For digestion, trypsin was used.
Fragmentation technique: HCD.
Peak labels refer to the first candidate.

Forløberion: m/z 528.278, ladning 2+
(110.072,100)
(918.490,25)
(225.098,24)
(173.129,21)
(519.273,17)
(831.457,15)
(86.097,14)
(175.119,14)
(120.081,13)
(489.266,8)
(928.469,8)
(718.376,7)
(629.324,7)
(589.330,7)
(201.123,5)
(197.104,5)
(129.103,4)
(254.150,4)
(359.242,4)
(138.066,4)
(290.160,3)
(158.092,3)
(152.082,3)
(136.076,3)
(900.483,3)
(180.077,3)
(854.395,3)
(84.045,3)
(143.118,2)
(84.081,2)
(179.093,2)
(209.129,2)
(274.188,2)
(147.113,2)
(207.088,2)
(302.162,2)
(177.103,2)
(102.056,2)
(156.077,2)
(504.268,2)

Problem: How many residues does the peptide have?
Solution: 9 residues long.

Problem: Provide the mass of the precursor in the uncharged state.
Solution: 1054.541 Da, calculated as (m/z − 1.00728) × 2.

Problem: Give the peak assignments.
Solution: 110.072 [Imm-H]; 918.490 [y8]; 225.098 [b2]; 173.129 [internal SL-CO]; 519.273 [precursor-H2O^2]; 831.457 [y7]; 86.097 [Imm-L/I]; 175.119 [y1]; 718.376 [y6]; 589.330 [y5]; 201.123 [internal SL]; 197.104 [a2]; 359.242 [y3]; 158.092 [y1-NH3]; 900.483 [y8-H2O]; 84.045 [Imm-E-H2O]; 207.088 [b2-H2O]; 102.056 [Imm-E]

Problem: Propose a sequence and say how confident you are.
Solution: HSLETELAR
Confidence: 99%

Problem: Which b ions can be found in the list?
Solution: b2.

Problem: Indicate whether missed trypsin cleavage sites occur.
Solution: No, none.

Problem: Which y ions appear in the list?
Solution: y1, y3, y5, y6, y7 and y8.

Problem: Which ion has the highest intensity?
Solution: m/z 110.072 represents Imm-H, namely the immonium ion of histidine.